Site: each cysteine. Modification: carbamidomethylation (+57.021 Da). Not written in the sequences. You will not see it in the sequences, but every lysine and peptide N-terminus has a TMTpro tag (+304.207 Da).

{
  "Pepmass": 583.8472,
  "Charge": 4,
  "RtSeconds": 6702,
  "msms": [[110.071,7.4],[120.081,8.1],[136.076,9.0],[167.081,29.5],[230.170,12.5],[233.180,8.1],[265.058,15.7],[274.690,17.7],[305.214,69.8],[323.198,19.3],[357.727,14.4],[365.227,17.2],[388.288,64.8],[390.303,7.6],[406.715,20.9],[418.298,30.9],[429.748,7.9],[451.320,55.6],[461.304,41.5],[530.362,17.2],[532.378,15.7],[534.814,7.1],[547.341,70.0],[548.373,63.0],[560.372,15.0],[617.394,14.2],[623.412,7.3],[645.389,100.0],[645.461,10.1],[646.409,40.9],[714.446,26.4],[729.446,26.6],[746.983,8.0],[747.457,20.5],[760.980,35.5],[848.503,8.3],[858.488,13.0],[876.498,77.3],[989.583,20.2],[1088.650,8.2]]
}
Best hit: LEVTEIVKPS(ph)PK
Confidence: 99%
Runners-up: n/a
Elemental formula: C85[13C]21H182N17[15N]6O31P; Intensity explained: 67%; Bond coverage: 10 of 11; Protein match: E3 ubiquitin-protein ligase RBBP6 (RBBP6, Q7Z6E9); Organism: Homo sapiens; Neutral mass: 2331.360 Da
Ion assignments: 265.058: internal PS(ph); 274.690: y2^2; 305.214: whole tag; 357.727: y4-H3PO4^2; 390.303: a1; 406.715: y4^2; 418.298: b1; 451.320: y1; 530.362: y2-H2O; 532.378: internal VK; 547.341: b2; 548.373: y2; 617.394: y3-H3PO4; 623.412: y6-H3PO4^2; 645.461: internal IVK; 646.409: b3; 714.446: y4-H3PO4; 729.446: b4-H2O; 747.457: b4; 760.980: b8^2; 848.503: a5; 858.488: b5-H2O; 876.498: b5; 989.583: b6; 1088.650: b7

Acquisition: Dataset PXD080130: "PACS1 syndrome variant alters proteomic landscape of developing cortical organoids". This sample is of Homo sapiens origin. Conditions of this sample: material: cortical organoids. The digestion used trypsin. Mass spectrometer: Orbitrap Fusion Lumos. Fragmentation method: HCD.